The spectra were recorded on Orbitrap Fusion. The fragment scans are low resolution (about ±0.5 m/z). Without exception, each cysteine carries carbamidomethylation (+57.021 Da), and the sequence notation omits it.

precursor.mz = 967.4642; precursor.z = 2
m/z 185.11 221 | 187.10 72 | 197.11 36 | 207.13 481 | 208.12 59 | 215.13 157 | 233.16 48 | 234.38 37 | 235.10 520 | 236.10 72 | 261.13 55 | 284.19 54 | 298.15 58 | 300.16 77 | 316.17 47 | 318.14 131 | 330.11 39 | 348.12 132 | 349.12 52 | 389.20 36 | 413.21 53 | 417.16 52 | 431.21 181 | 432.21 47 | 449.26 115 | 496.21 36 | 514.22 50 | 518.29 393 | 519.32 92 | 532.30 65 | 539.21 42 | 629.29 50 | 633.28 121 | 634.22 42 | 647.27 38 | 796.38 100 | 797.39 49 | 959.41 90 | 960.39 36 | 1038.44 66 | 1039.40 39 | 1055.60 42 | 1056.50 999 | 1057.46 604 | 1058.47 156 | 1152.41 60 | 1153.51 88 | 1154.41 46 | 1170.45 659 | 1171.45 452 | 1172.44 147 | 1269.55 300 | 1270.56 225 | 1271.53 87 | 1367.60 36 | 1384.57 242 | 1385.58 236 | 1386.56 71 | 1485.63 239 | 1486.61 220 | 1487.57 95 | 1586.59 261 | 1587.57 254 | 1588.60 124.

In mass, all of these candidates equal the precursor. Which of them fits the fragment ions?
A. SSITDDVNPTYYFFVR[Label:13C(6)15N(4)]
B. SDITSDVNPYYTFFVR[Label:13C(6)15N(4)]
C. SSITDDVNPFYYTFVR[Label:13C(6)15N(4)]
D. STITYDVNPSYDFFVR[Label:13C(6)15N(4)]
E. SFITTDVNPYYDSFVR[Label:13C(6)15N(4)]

SFITTDVNPYYDSFVR[Label:13C(6)15N(4)], option E. Matched ions (b and y): 4 for A, 5 for B, 5 for C, 4 for D and 16 for E.

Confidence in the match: high, 99%
Peak assignments:
y1	185.11
a2	207.13
b2	235.10
y2	284.19
b3-H2O	330.11
b3	348.12
y3-H2O	413.21
y3 or b4-H2O	431.21
b4	449.26
y4	518.29
y4 M+1	519.32
b5-H2O	532.30
y5	633.28
y5 M+1	634.22
b6-H2O	647.27
y6	796.38
y6 M+1	797.39
y7	959.41
y7 M+1	960.39
y8-H2O	1038.44
y8	1056.50
y8 M+1	1057.46
y9-H2O	1152.41
y9-NH3	1153.51
y9-NH3 M+1	1154.41
y9	1170.45
y9 M+1	1171.45
y10	1269.55
y10 M+1	1270.56
y11-NH3	1367.60
y11	1384.57
y11 M+1	1385.58
y12	1485.63
y13	1586.59
y13 M+1	1587.57